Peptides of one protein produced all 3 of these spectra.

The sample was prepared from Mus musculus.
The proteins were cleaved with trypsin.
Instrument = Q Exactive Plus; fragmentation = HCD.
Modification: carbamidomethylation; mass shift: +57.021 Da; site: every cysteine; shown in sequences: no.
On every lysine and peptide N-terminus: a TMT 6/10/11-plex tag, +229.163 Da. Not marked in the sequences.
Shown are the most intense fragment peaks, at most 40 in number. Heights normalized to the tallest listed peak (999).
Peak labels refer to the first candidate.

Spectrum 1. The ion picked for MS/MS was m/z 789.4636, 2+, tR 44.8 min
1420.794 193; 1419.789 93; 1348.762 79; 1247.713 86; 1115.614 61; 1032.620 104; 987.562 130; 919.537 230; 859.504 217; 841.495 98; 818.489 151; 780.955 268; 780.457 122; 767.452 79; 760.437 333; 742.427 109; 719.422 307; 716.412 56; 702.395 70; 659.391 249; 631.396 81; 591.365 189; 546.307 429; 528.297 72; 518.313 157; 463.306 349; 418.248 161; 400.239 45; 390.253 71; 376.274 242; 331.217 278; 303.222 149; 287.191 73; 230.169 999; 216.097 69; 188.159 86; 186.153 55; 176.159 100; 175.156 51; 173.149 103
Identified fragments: 376.274 y1 +K, 463.306 y2 +S, 591.365 y3 +Q, 719.422 y4 +Q, 818.489 y5 +V, 919.537 y6 +T, 1032.620 y7 +L, 1247.713 y9 +SQ, 331.217 b1 +T, 418.248 b2 +S, 546.307 b3 +Q, 659.391 b4 +L, 760.437 b5 +T, 859.504 b6 +V, 987.562 b7 +Q, 1115.614 b8 +Q, 702.395 y4-NH3, 400.239 b2-H2O, 528.297 b3-H2O, 742.427 b5-H2O, 841.495 b6-H2O, 303.222 a1, 390.253 a2, 518.313 a3, 631.396 a4, 780.457 precursor-H2O^2, 780.955 precursor-NH3^2, 216.097 int(SQ), 230.169 cleaved tag
Possible sequences:
* TSQLTVQQSK [very strong]

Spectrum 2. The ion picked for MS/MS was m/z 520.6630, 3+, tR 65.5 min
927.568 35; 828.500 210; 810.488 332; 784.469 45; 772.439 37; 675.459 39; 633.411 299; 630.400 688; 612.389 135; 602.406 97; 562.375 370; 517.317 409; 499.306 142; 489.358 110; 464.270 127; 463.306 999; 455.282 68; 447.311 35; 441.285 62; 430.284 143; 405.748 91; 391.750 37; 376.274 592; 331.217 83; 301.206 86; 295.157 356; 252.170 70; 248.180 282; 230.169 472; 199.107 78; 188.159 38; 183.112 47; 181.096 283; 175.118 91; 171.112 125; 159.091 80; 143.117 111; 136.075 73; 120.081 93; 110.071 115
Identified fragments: 376.274 y1 +K, 463.306 y2 +S, 562.375 y3 +V, 633.411 y4 +A, 331.217 b1 +T, 430.284 b2 +V, 517.317 b3 +S, 630.400 b4 +L, 828.500 b6 +PT, 927.568 b7 +V, 499.306 b3-H2O, 612.389 b4-H2O, 810.488 b6-H2O, 602.406 a4, 143.117 int(VA-CO), 171.112 int(VA), 181.096 int(PT-H2O), 199.107 int(PT), 230.169 cleaved tag
Possible sequences:
* TVSLPTVAVSK [very strong]

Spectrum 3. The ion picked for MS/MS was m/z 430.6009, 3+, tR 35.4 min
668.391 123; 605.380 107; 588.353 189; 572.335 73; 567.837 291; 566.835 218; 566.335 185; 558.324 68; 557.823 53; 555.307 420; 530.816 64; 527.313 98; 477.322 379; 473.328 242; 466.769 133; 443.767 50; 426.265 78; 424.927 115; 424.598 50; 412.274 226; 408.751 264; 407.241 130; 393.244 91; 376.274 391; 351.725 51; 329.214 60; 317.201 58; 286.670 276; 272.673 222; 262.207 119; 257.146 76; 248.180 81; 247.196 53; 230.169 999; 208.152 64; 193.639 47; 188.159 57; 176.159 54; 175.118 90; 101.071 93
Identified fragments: 376.274 y1 +K, 477.322 y2 +T, 605.380 y3 +Q, 193.639 b1^2 +R, 572.335 b3 +GE, 286.670 b3^2, 407.241 b5^2 +LQ, 588.353 y3-NH3, 426.265 b2-NH3, 555.307 b3-NH3, 668.391 b4-NH3, 424.598 precursor-H2O^3, 424.927 precursor-NH3^3, 101.071 imm(Q), 230.169 cleaved tag
Possible sequences:
* RGELQTK [very strong]

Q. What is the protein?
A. Zinc finger CCCH domain-containing protein 11A (Zc3h11a, Q6NZF1).

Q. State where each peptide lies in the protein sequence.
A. TSQLTVQQSK (115-124), RGELQTK (349-355), TVSLPTVAVSK (419-429).

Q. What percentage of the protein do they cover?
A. The peptides cover 28 of the 792 residues, i.e. 4%.